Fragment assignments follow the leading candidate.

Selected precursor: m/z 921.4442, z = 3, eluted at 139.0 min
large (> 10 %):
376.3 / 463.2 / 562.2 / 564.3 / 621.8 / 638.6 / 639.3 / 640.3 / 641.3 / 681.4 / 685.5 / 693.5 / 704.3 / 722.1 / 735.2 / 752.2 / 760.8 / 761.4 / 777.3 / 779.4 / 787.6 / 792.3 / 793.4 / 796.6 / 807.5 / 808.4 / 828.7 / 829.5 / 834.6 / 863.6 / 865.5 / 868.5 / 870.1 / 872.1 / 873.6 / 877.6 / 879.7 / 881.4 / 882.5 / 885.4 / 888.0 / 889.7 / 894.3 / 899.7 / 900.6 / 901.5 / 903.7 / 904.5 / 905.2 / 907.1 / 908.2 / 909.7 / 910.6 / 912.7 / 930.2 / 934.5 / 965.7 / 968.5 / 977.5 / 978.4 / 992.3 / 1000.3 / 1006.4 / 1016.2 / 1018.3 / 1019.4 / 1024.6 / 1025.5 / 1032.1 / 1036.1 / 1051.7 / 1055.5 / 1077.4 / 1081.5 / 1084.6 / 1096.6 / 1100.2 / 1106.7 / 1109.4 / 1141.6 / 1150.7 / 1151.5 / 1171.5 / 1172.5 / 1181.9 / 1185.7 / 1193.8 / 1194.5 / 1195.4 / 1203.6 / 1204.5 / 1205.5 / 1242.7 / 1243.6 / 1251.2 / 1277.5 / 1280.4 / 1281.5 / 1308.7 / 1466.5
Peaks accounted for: [(376.3, "y1"), (463.2, "y2"), (564.3, "y3"), (693.5, "y4"), (808.4, "y5"), (1024.6, "y7"), (1171.5, "y8"), (1242.7, "y9"), (621.8, "y9^2"), (1203.6, "y20^2"), (1077.4, "b10"), (638.6, "b12^2"), (704.3, "b13^2"), (760.8, "b14^2"), (796.6, "b15^2"), (870.1, "b16^2"), (1100.2, "b20^2"), (1150.7, "b21^2"), (1194.5, "b22^2"), (1141.6, "b21-H2O^2"), (779.4, "y12^2 or a7"), (1006.4, "b9 or y7-H2O"), (1025.5, "y7 iso1"), (1172.5, "y8 iso1"), (1243.6, "y9 iso1")]
Leading candidate: DQLEAHIQAAQAMLAM(ox)DTDETSK(tmt)
Estimated confidence: 99%
Also possible: none found
Molecular formula: C111[13C]4H189N30[15N]O43S2
Share of listed intensity explained: 31%
Bond coverage: 12 of 22
Source protein: Laminin subunit alpha-5 (LAMA5, O15230)
Organism: Homo sapiens
Observed mass: 2761.311 Da
Order taken from the database: D1-L3, E4-A10, Q11-A12, D17-T18

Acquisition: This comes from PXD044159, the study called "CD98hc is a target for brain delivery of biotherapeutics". Source organism: Homo sapiens. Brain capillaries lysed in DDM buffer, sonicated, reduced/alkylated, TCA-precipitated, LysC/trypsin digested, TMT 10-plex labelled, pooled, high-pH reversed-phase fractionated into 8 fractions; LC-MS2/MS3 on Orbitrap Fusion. Proteins were cut into peptides with trypsin. Spectra were acquired by CID fragmentation; the instrument was Orbitrap Fusion. Fragment masses are of low resolution, good to about 0.5 m/z.